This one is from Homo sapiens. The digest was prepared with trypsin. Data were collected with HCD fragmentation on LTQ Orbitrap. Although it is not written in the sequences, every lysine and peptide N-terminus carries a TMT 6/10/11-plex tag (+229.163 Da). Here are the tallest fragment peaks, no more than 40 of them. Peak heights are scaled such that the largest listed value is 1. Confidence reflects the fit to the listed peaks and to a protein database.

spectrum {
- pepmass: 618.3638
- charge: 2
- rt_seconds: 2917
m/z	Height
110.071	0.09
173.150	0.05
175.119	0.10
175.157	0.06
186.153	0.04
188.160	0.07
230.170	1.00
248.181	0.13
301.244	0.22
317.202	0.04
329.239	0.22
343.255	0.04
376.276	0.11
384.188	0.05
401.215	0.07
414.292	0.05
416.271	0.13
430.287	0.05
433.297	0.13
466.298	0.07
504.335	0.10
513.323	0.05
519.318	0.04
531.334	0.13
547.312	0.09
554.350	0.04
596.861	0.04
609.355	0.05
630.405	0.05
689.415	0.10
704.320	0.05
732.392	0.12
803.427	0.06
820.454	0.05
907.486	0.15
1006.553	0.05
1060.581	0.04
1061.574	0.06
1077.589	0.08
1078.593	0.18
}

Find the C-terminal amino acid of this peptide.
Lysine (K).

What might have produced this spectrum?
- VSMANAGK	very high

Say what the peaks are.
- cleaved tag, 230.170
- a1, 301.244
- b1, 329.239
- y1, 376.276
- b2, 416.271
- y2, 433.297
- y3, 504.335
- a3, 519.318
- b3, 547.312
- parent-H2O^2, 609.355
- y5, 689.415
- b5, 732.392
- b6, 803.427
- y6, 820.454
- y7, 907.486

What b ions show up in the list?
b1, b2, b3, b5 and b6.

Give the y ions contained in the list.
y1, y2, y3, y5, y6 and y7.